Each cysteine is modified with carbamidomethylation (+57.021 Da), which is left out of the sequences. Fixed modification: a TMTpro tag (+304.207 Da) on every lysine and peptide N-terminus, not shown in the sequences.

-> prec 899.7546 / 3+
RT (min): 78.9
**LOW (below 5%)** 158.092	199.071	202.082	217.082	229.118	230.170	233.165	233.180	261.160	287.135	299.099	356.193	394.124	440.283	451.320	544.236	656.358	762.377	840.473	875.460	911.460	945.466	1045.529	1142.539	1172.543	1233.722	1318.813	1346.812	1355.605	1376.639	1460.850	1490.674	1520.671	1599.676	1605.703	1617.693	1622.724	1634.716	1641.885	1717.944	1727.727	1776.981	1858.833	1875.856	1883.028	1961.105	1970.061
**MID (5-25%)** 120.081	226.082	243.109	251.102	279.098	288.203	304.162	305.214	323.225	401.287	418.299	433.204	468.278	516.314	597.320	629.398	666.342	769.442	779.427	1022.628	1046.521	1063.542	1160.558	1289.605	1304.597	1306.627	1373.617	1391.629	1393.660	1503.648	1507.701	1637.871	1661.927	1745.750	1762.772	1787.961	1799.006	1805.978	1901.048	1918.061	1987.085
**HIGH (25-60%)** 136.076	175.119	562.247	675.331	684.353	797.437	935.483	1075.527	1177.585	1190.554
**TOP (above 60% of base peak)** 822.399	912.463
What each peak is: Imm-F 120.08; Imm-Y 136.08; y1-NH3 158.09; y1 175.12; int. ES-H2O 199.07; int. NS 202.08; int. ES 217.08; int. LD 229.12; int. LF-CO 233.17; int. NQ 243.11; int. DY-CO 251.10; int. LF 261.16; int. DY 279.10; y2-NH3 287.14; y2 304.16; whole tag 305.21; int. NQL 356.19; int. DYD 394.12; y3 433.20; a1 440.28; b1 468.28; y4-H2O 544.24; y4 562.25; b2 597.32; a3 656.36; b3-H2O 666.34; y5 675.33; b3 684.35; a4 769.44; b4-H2O 779.43; b4 797.44; y6 822.40; b5 912.46; y7 935.48; y8-H2O 1045.53; y8-NH3 1046.52; y8 1063.54; b6 1075.53; y9-NH3 1160.56; b7-H2O 1172.54; y9 1177.59; b7 1190.55; y10-NH3 1289.61; b8 1304.60; y10 1306.63; b9-H2O 1373.62; y11-NH3 1376.64; b9 1391.63; y11 1393.66; y12-NH3 1490.67; b10-NH3 1503.65; y12 1507.70; b10 1520.67; y13-NH3 1605.70; b11-NH3 1617.69; y13 1622.72; b11 1634.72; b12-NH3 1745.75; b12 1762.77; b13-NH3 1858.83; b13 1875.86
Candidates, best first:
1. YESLDYDNSENQLFLEEER (prob. 0.99)
Formula: C111[13C]7H174N26[15N]2O44
Precursor mass error: +0.2 ppm
Backbone bonds with an ion: 18 of 18
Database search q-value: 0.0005
Protein's organism: Rattus norvegicus
Precursor neutral mass: 2696.242 Da
Stretches of unproven order: none

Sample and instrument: Material from Rattus norvegicus was analysed. Enzymatic digestion was performed using trypsin. MS/MS acquired on Q Exactive HF.